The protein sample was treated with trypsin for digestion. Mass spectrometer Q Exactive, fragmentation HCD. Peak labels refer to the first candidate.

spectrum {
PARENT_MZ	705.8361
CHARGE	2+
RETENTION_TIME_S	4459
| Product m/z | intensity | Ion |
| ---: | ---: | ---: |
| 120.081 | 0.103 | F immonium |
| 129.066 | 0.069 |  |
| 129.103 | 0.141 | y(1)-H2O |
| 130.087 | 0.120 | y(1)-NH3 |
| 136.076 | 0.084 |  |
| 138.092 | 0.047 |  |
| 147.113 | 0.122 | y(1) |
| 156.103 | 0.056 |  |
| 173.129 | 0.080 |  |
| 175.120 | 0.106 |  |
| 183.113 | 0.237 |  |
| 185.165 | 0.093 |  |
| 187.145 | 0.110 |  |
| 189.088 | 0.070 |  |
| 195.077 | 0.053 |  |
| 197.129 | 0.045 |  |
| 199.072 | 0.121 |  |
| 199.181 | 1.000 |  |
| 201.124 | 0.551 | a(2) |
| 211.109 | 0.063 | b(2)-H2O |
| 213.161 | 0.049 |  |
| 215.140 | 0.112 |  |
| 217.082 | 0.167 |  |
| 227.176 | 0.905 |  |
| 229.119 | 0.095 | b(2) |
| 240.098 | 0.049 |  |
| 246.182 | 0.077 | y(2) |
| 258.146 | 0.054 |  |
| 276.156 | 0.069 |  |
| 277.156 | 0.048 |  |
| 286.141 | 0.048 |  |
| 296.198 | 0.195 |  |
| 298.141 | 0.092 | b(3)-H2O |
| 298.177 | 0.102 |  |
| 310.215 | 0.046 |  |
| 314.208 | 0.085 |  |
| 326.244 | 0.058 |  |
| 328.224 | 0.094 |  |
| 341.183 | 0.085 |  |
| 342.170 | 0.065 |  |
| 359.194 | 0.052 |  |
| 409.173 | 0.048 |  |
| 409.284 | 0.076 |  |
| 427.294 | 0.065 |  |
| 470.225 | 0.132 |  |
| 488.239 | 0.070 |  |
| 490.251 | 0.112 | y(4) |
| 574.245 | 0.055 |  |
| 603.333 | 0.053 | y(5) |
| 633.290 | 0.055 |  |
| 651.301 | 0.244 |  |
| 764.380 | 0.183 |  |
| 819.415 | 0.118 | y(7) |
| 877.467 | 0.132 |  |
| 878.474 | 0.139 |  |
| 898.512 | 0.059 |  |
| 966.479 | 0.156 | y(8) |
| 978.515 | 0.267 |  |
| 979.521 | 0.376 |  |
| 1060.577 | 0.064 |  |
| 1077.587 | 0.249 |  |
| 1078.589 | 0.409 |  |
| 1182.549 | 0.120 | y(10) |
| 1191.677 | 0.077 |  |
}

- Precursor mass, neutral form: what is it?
  A neutral mass of 1409.658 Da follows from (m/z − 1.00728) × 2.

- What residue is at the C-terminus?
  It is lysine (K).

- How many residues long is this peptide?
  A total of 12 residues.

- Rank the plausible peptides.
  EVSEFDTLDEVK [0.99]

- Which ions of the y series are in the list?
  y1, y2, y4, y5, y7, y8 and y10.

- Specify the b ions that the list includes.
  b2.

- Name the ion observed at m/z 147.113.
  m/z 147.113: y(1), the last residue (K), charge 1+.